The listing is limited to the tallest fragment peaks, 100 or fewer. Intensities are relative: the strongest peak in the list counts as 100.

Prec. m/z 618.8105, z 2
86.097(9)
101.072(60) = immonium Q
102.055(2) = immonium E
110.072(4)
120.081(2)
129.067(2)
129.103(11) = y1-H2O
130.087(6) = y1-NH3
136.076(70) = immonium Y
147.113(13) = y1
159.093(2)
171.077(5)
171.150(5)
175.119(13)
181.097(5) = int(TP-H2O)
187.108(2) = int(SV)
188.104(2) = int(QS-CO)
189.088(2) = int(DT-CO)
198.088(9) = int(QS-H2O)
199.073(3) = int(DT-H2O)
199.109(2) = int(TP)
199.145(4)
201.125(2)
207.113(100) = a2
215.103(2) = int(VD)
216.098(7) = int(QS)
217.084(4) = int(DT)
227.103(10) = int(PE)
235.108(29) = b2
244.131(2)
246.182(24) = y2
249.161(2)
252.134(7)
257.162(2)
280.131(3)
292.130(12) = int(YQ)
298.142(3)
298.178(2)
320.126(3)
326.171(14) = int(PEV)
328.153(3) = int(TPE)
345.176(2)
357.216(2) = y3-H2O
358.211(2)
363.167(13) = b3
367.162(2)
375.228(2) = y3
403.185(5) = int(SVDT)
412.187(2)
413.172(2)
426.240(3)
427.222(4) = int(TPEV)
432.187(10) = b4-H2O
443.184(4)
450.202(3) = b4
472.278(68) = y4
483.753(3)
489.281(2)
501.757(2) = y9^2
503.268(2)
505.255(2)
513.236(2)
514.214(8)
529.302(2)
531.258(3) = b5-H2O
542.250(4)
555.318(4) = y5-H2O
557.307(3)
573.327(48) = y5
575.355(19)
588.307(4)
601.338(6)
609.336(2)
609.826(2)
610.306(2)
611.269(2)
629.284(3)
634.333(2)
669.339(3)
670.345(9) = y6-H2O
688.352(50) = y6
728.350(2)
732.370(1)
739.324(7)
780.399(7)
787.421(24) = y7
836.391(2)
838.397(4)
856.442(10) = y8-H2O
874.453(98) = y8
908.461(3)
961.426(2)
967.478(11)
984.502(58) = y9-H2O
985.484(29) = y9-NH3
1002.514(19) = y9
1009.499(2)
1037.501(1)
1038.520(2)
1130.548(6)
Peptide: AYQSVDTPEVK
Match confidence: 0.99
Formula: C54H85N13O20; Precursor mass error: +2.5 ppm; Matched intensity: 80%; Backbone bonds with an ion: 9 of 10; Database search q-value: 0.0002; Stretches of unproven order: A1-Y2

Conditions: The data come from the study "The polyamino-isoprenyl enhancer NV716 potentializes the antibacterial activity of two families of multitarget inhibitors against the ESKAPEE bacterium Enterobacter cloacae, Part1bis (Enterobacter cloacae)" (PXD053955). The analysed material came from Enterobacter cloacae. Sample conditions: strain: ATCC 23355; material: cell lysate; extract: streptavidin enrichment of click-labelled proteins. Protein digestion was performed with trypsin. The instrument was Q Exactive Plus. Charge deconvolution was applied to those fragments whose charge was readable.